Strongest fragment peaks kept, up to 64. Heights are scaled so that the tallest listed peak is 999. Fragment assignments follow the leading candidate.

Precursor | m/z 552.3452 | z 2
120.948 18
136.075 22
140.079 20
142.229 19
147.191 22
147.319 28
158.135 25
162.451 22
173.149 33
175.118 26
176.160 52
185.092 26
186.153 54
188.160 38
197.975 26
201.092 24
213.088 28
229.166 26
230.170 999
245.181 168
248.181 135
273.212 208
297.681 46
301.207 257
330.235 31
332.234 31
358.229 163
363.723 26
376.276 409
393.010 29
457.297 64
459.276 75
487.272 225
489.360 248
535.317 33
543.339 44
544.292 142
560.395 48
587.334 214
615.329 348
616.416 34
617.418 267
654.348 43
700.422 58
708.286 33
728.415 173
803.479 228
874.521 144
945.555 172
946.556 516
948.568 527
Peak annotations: 376.276 (y1 +K[TMT6plex]); 489.360 (y2 +L); 560.395 (y3 +A); 617.418 (y4 +G); 803.479 (y6 +GE); 301.207 (b1 +[TMT6plex]-A); 358.229 (b2 +G); 487.272 (b3 +E); 544.292 (b4 +G); 615.329 (b5 +A); 728.415 (b6 +L); 273.212 (a1); 330.235 (a2); 459.276 (a3); 587.334 (a5); 700.422 (a6); 543.339 (p-H2O++); 230.170 (intact tag)
Potential peptides: {"[TMT6plex]-AGEGALK[TMT6plex]": "near certain"}
Modified residues: a TMT 6/10/11-plex tag on the N-terminus and a TMT 6/10/11-plex tag on K7 | Chemical formula: C43[13C]8H88N10[15N]2O14 | Theoretical neutral mass: 1102.6752 Da | Explained intensity: 62% | Backbone bonds with an ion: 6 of 6 | Order not fixed by the main ion series: none

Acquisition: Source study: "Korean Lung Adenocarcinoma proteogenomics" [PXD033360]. Sample source (organism): Homo sapiens. Sample details: material: lung tissue; clinical group: never-smoker lung adenocarcinoma without EGFR or ALK alteration; extract: tryptic peptides, high-pH reversed-phase fraction, global proteome; fraction: 12. The proteins were cleaved with trypsin. Mass spectrometer: Q Exactive. Fragmentation method: HCD.